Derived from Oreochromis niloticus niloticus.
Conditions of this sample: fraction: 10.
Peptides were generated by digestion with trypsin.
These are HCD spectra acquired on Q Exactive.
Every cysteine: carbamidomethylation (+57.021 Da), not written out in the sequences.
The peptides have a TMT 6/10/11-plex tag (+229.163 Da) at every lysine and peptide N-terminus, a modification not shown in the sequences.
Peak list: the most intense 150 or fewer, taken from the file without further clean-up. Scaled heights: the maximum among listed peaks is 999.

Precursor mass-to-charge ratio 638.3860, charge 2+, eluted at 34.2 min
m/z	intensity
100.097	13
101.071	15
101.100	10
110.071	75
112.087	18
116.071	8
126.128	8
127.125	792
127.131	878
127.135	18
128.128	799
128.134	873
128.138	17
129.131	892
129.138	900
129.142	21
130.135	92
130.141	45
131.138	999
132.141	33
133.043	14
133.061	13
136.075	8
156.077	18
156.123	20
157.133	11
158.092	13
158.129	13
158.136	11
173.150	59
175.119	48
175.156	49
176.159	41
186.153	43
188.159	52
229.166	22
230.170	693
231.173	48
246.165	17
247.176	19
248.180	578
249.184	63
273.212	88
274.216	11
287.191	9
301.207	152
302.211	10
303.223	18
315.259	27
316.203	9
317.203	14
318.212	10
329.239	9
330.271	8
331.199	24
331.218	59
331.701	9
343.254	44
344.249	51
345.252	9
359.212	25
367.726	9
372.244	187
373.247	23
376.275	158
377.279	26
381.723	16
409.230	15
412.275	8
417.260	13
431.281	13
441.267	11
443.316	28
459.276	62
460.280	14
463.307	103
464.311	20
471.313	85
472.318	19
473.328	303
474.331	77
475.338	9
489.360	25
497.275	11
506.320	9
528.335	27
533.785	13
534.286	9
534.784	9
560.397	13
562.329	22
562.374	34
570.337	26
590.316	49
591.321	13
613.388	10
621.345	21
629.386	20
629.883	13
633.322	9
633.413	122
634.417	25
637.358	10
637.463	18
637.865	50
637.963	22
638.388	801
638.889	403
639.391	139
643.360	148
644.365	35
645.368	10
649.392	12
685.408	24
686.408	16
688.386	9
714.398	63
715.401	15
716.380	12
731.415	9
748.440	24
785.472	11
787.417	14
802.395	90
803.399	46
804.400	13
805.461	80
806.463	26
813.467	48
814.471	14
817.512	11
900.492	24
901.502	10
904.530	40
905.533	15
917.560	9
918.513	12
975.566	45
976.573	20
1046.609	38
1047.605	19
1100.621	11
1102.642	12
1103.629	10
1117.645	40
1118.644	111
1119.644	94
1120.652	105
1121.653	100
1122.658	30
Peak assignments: 376.28 [y1], 463.31 [y2], 562.37 [y3], 633.41 [y4], 748.44 [y5], 805.46 [y6], 904.53 [y7], 975.57 [y8], 301.21 [b1], 372.24 [b2], 471.31 [b3], 528.34 [b4], 643.36 [b5], 714.40 [b6], 813.47 [b7], 900.49 [b8], 731.42 [y5-NH3], 273.21 [a1], 344.25 [a2], 443.32 [a3], 686.41 [a6], 785.47 [a7], 629.39 [p-H2O++], 638.39 [p++], 230.17 [cleaved tag], 126.13 [reporter], 127.13 [reporter], 127.13 [reporter], 127.14 [reporter], 128.13 [reporter], 128.13 [reporter], 128.14 [reporter], 129.13 [reporter], 129.14 [reporter], 129.14 [reporter], 130.14 [reporter], 130.14 [reporter], 131.14 [reporter], 132.14 [reporter isotope], 231.17 [cleaved tag isotope], 274.22 [a1 isotope], 302.21 [b1 isotope], 345.25 [a2 isotope], 373.25 [b2 isotope], 377.28 [y1 isotope], 464.31 [y2 isotope], 472.32 [b3 isotope], 629.88 [p-H2O++ isotope], 634.42 [y4 isotope], 638.89 [p++ isotope], 639.39 [p++ 2nd isotope], 644.37 [b5 isotope], 645.37 [b5 2nd isotope], 715.40 [b6 isotope], 806.46 [y6 isotope], 814.47 [b7 isotope], 901.50 [b8 isotope], 905.53 [y7 isotope], 976.57 [y8 isotope]
Match: AAVGDAVSK
Confidence: 99%
Mods: only the fixed ones | Error: -2.0 ppm | Cleavages seen: 8 of 8 | From protein: Hemoglobin subunit alpha-B (LOC109201896, A0A669CYL7) | Protein's organism: Oreochromis niloticus | Peptide ends: one end was not made by the enzyme | Order not fixed by the main ion series: none